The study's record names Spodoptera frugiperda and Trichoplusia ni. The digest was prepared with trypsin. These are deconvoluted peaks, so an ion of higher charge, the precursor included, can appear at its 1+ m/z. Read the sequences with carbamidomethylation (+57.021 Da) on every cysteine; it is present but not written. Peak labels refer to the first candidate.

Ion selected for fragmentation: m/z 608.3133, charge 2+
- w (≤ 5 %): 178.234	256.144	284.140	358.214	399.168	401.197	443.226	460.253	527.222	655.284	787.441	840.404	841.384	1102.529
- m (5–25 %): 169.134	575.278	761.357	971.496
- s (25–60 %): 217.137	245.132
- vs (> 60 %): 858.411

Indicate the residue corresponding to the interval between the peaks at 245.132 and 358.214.
The two peaks differ by 113.082; this matches leucine or isoleucine (L/I), residue mass 113.084.

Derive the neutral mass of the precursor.
Using (m/z − 1.00728) × 2, the mass is 1214.612 Da.

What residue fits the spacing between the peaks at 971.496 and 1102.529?
The separation is 131.033, consistent with methionine (M) at residue mass 131.040.

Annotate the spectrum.
460.253 = y4, 575.278 = y5 +D, 761.357 = y6 +W, 858.411 = y7 +P, 971.496 = y8 +L, 1102.529 = y9 +M, 245.132 = b2 +IM, 358.214 = b3 +L, 443.226 = y4-NH3, 840.404 = y7-H2O, 841.384 = y7-NH3, 217.137 = a2, 256.144 = int(PW-CO), 284.140 = int(PW), 399.168 = int(PWD), 527.222 = int(PWDQ), 655.284 = int(PWDQQ)

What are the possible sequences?
1) IMLPWDQQGK - near certain